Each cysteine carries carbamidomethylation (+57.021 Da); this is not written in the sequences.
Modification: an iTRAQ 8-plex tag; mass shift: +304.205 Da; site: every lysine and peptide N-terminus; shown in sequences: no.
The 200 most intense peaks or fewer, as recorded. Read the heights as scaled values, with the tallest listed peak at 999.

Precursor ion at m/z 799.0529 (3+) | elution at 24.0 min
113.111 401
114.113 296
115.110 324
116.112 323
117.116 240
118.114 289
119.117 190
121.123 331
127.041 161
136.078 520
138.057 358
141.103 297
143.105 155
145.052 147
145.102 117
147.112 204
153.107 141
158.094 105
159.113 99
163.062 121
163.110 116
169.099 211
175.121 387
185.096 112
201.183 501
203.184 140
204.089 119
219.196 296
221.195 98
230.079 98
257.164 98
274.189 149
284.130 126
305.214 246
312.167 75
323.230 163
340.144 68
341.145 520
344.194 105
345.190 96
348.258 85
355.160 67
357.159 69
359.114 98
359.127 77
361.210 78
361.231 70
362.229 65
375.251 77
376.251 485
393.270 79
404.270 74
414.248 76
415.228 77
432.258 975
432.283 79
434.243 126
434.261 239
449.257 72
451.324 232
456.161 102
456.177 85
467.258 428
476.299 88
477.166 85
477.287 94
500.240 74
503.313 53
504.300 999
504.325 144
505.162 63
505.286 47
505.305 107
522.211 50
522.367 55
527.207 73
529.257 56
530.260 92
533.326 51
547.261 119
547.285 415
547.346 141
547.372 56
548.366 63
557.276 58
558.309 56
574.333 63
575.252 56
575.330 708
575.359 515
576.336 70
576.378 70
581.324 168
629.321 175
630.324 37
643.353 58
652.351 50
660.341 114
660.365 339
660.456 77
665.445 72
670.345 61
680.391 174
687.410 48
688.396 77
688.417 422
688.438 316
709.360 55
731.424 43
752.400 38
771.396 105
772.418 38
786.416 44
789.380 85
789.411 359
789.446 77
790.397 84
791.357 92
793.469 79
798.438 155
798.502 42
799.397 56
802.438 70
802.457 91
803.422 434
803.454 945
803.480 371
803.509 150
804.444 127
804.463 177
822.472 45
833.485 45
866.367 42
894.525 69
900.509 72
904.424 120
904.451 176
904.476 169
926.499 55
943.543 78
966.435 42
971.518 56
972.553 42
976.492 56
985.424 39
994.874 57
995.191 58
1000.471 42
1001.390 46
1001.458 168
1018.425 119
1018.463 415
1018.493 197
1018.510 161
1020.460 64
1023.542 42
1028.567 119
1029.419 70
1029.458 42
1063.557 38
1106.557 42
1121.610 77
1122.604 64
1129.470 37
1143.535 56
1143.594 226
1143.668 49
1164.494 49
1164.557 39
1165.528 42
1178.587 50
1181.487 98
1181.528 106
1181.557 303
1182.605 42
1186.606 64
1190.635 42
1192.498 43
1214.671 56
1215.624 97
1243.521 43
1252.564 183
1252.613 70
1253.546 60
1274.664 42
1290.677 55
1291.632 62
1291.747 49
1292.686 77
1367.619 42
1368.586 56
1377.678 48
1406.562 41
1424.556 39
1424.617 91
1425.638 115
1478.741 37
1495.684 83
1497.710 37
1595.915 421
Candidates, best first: {"AQAIDPAGDAYNDEIDASVR": "99%"}
PTMs: only the fixed ones
Precursor error: -9.9 ppm
Matched intensity: 40%
Measured neutral mass: 2394.137 Da
Order not fixed by the main ion series: A3-I4, A17-S18
Labelled peaks: 113.111 is tag reporter; 114.113 is tag reporter; 115.110 is tag reporter; 116.112 is tag reporter; 117.116 is tag reporter; 118.114 is tag reporter; 119.117 is tag reporter; 136.078 is imm Y; 158.094 is y1-17; 175.121 is y1; 257.164 is y2-17; 274.189 is y2; 305.214 is tag ion; 341.145 is int. DPAG; 344.194 is y3-17; 348.258 is a1; 376.251 is b1; 414.248 is y4-18; 415.228 is y4-17; 432.258 is y4; 504.300 is b2; 530.260 is y5-17; 547.285 is y5; 547.346 is a3; 558.309 is b3-17; 643.353 is y6-17; 660.365 is y6; 688.438 is b4; 771.396 is y7-18; 789.411 is y7; 803.454 is b5; 900.509 is b6; 904.424 is y8; 1000.471 is y9-18; 1001.458 is y9-17; 1018.493 is y9; 1028.567 is b8; 1143.594 is b9; 1181.557 is y10; 1252.564 is y11; 1367.619 is y12; 1377.678 is b11; 1424.617 is y13; 1495.684 is y14

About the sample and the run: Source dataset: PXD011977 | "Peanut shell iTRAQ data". The sample was prepared from Arachis hypogaea. Experimental condition: run type: fraction series; material: shell; extract: high-pH reversed-phase peptide fraction; itraq channels: mixed treatment conditions. The peptides come from proteins digested with trypsin. MS/MS acquired on TripleTOF 5600.